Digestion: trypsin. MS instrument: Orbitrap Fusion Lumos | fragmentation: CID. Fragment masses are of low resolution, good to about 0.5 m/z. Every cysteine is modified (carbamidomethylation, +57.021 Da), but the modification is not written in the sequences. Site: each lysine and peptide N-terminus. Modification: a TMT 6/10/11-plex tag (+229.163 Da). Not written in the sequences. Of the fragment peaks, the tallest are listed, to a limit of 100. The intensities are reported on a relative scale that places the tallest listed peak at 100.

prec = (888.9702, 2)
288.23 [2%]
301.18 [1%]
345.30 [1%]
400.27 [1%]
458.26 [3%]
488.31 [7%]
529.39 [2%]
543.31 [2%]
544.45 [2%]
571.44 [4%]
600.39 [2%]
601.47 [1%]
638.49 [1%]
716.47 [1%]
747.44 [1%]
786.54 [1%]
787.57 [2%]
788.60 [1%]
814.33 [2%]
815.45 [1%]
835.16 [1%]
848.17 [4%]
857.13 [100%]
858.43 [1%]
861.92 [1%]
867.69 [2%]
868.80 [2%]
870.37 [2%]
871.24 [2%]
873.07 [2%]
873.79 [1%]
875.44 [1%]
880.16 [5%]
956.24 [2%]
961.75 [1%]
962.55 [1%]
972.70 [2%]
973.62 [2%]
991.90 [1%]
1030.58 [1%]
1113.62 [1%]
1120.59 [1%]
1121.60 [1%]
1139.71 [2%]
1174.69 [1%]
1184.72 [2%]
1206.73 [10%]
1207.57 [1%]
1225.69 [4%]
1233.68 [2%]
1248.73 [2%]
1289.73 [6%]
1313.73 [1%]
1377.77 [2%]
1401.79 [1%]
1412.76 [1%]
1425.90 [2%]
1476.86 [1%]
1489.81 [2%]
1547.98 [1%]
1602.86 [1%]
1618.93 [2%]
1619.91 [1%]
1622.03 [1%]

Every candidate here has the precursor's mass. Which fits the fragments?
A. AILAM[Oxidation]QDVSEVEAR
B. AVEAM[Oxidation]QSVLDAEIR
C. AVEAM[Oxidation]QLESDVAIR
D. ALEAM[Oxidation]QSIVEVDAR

B

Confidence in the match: high
Peak annotations:
m/z 488.31: y4
m/z 1289.73: b10
m/z 880.16: prec-18^2
m/z 288.23: y2
m/z 1489.81: b12
m/z 529.39: b3